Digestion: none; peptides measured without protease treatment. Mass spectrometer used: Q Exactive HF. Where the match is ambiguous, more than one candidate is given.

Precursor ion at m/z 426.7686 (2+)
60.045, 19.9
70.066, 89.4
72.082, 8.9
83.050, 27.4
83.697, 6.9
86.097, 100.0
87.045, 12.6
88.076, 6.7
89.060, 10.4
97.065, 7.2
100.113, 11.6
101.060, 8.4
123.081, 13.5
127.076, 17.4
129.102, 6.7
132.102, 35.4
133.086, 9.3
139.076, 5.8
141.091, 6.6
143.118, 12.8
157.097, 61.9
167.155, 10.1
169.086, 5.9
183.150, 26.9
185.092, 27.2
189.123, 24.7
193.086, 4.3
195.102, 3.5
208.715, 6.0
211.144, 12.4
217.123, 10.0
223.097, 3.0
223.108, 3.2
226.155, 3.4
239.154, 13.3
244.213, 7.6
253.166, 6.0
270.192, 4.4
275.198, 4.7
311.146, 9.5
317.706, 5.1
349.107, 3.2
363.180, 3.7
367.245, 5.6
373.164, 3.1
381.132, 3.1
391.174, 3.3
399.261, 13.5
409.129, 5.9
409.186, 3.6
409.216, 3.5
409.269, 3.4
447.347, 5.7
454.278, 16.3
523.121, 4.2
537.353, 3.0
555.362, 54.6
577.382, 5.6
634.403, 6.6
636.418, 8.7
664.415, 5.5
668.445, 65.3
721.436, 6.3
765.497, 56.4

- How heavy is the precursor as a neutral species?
  851.523 Da, found by subtracting 1.00728 from the m/z and multiplying the difference by 2.

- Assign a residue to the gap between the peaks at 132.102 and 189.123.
  The spacing of 57.021 matches glycine (G), whose residue mass is 57.021.

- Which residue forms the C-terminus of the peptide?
  L/I, that is, leucine or isoleucine.

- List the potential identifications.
  SPIRPLGL (prob. 99%)

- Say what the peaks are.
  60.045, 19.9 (a1)
70.066, 89.4 (Imm-P)
72.082, 8.9 (unknown)
83.050, 27.4 (unknown)
83.697, 6.9 (unknown)
86.097, 100.0 (Imm-L/I)
87.045, 12.6 (unknown)
88.076, 6.7 (unknown)
89.060, 10.4 (unknown)
97.065, 7.2 (unknown)
100.113, 11.6 (unknown)
101.060, 8.4 (unknown)
123.081, 13.5 (unknown)
127.076, 17.4 (unknown)
129.102, 6.7 (unknown)
132.102, 35.4 (y1)
133.086, 9.3 (unknown)
139.076, 5.8 (unknown)
141.091, 6.6 (unknown)
143.118, 12.8 (unknown)
157.097, 61.9 (a2)
167.155, 10.1 (unknown)
169.086, 5.9 (unknown)
183.150, 26.9 (int(PI-CO))
185.092, 27.2 (b2)
189.123, 24.7 (y2)
193.086, 4.3 (unknown)
195.102, 3.5 (unknown)
208.715, 6.0 (unknown)
211.144, 12.4 (int(PI))
217.123, 10.0 (unknown)
223.097, 3.0 (unknown)
223.108, 3.2 (unknown)
226.155, 3.4 (unknown)
239.154, 13.3 (unknown)
244.213, 7.6 (unknown)
253.166, 6.0 (unknown)
270.192, 4.4 (int(IR))
275.198, 4.7 (unknown)
311.146, 9.5 (unknown)
317.706, 5.1 (unknown)
349.107, 3.2 (unknown)
363.180, 3.7 (unknown)
367.245, 5.6 (int(PIR))
373.164, 3.1 (unknown)
381.132, 3.1 (unknown)
391.174, 3.3 (unknown)
399.261, 13.5 (y4)
409.129, 5.9 (unknown)
409.186, 3.6 (unknown)
409.216, 3.5 (unknown)
409.269, 3.4 (unknown)
447.347, 5.7 (unknown)
454.278, 16.3 (b4)
523.121, 4.2 (unknown)
537.353, 3.0 (unknown)
555.362, 54.6 (y5)
577.382, 5.6 (int(PIRPL))
634.403, 6.6 (int(PIRPLG))
636.418, 8.7 (a6)
664.415, 5.5 (b6)
668.445, 65.3 (y6)
721.436, 6.3 (b7)
765.497, 56.4 (y7)

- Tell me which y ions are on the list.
  y1, y2, y4, y5, y6 and y7.

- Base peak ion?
  Assignment for m/z 86.097: Imm-L/I, i.e. the immonium ion of leucine or isoleucine.

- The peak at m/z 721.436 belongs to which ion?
  Assignment for m/z 721.436: b7, i.e. the first 7 residues (SPIRPLG), charge 1+.